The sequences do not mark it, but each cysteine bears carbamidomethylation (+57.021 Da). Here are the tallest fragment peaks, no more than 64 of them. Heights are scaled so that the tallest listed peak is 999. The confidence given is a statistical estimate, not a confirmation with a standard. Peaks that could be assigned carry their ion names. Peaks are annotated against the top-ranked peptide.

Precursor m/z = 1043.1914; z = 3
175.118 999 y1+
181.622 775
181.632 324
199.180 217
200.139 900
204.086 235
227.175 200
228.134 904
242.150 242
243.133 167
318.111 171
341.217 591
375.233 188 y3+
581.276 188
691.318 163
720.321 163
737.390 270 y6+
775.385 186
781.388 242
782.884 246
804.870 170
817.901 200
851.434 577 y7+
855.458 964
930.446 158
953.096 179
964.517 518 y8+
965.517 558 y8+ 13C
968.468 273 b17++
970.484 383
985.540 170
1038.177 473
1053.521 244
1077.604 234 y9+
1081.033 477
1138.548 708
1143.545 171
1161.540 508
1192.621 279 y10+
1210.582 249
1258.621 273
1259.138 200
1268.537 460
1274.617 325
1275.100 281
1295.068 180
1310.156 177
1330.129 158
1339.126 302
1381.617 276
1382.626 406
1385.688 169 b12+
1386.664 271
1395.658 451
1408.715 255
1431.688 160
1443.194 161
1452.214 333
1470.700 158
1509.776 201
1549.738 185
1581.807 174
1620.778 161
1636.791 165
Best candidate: YYHGPTPIQSLQYATSQDIINSFQSIR (prob. 90%)
Theoretical neutral mass: 3126.5411 Da | Mass error: +3.6 ppm | Intensity explained: 20% | Cleavages seen: 8 of 26 | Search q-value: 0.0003

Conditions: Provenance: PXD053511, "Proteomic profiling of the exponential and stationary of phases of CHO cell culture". Organism: Cricetulus griseus. Sample details: strain: CHO-K1GS (non-antibody producing); material: cell pellet; medium: CD FortiCHO with 4 mM L-glutamine; treatment: cycloheximide before harvest; dose: 100 µg/ml for 5 min; time: 96 h (exponential phase). The protease used was trypsin. These are HCD spectra acquired on Orbitrap Eclipse.